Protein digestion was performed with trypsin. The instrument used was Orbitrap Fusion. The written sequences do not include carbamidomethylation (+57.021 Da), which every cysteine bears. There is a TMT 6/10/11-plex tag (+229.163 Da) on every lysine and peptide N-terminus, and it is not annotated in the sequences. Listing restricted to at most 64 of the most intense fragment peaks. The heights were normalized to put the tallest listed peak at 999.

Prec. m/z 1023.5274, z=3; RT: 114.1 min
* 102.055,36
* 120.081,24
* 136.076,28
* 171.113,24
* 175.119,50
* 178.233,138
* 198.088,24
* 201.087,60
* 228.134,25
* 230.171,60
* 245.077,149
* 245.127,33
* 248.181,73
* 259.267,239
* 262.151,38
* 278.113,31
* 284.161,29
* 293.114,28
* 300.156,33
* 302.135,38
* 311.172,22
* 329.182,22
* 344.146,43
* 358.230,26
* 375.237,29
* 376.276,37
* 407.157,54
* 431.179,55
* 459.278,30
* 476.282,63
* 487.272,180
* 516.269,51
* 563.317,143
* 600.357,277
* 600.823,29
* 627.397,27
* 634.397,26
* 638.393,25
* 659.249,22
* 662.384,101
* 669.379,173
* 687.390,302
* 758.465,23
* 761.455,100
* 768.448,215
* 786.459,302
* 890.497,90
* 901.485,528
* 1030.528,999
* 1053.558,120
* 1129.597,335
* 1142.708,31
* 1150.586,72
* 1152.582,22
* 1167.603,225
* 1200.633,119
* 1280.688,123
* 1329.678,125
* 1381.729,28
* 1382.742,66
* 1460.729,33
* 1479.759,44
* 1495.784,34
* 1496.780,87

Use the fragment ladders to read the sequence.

The precursor's neutral mass is 3067.560 Da, given m/z 1023.5274 and charge 3+.

The y series is read from the C-terminus and starts from water plus a proton (19.018):
y1 175.119: +156.101 = R
y2 262.151: +87.032 = S
y3 375.237: +113.086 = L/I
y4 476.282: +101.045 = T
y5 563.317: +87.035 = S
y6 662.384: +99.067 = V
y7 761.455: +99.071 = V
y8 890.497: +129.042 = E
y9 1053.558: +163.061 = Y
y10 1167.603: +114.045 = N
y11 1280.688: +113.085 = L/I
y12 1381.729: +101.041 = T
y13 1495.784: +114.055 = N
The gap from the last y ion to the whole peptide (MH+) is 1572.78, which corresponds to a gap, left open

b series, N-terminal end first, starting from the mass of a proton (1.007):
b 358.230: +357.223 = possibly Q, or A + G, after taking off the terminal +229.16
b 487.272: +129.042 = E
b 600.357: +113.085 = L/I
b 687.390: +87.033 = S
b 786.459: +99.069 = V
b 901.485: +115.026 = D
b 1030.528: +129.043 = E
b 1129.597: +99.069 = V
b 1200.633: +71.036 = A
b 1329.678: +129.045 = E
b 1460.729: +131.051 = M

From b 1460.729, y 1495.784 and the neutral mass: 113.06 = L/I

The steps fix {357.223}ELSVDEVAEMLNTLNYEVVSTLSR, where a mass stands for residues that they leave open. Each L may be isoleucine.

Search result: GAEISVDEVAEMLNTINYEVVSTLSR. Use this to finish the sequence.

[TMT6plex]-GA accounts for the 357.223 gap (calc. 357.222).
Whole peptide: calculated 3067.559 Da, measured 3067.560.

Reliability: firm, 99%
Peaks accounted for:
102.055  imm. E
136.076  imm. Y
171.113  int VA
175.119  y1
201.087  int AE
228.134  int LN
230.171  tag ion
245.077  int DE
245.127  y2-NH3
262.151  y2
278.113  int NY
293.114  int YE
300.156  int EVA
302.135  int SVD
311.172  int LNT-H2O
329.182  int LNT
344.146  int VDE
358.230  b2
375.237  y3
407.157  int NYE
431.179  int SVDE
459.278  a3
476.282  y4
487.272  b3
563.317  y5
600.357  b4
662.384  y6
669.379  b5-H2O
687.390  b5
758.465  a6
761.455  y7
768.448  b6-H2O
786.459  b6
890.497  y8
901.485  b7
1030.528  b8
1053.558  y9
1129.597  b9
1150.586  y10-NH3
1167.603  y10
1200.633  b10
1280.688  y11
1329.678  b11
1381.729  y12
1460.729  b12
1495.784  y13